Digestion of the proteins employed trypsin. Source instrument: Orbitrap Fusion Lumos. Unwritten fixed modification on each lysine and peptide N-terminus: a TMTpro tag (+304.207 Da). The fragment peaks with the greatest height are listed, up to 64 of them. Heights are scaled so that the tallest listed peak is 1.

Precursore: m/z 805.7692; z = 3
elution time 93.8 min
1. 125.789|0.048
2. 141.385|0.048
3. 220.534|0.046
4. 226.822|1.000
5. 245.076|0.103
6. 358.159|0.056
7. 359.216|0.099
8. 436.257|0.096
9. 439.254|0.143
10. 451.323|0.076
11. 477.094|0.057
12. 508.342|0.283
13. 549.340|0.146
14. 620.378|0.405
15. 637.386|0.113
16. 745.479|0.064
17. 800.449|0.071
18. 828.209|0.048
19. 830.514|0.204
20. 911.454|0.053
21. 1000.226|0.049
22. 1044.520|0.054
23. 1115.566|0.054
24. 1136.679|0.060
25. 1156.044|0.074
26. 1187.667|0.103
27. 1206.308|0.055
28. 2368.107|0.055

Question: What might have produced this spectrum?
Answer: MIAPILDEIADEYQ[Deamidated]GK
Probability correct: 99%
Other possibilities: nothing close

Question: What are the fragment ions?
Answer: 245.08 = internal DE | 436.26 = b1 | 439.25 = internal PILD | 451.32 = y1 | 508.34 = y2 | 549.34 = b2 | 620.38 = b3 | 637.39 = y3 | 800.45 = y4 | 830.51 = b5 | 1044.52 = y6 | 1115.57 = y7 | 1187.67 = b8

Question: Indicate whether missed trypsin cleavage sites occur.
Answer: Count: 0.

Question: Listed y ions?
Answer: y1, y2, y3, y4, y6 and y7.

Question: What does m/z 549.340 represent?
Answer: Peak m/z 549.340 -> b2: the first 2 residues (MI), charge 1+.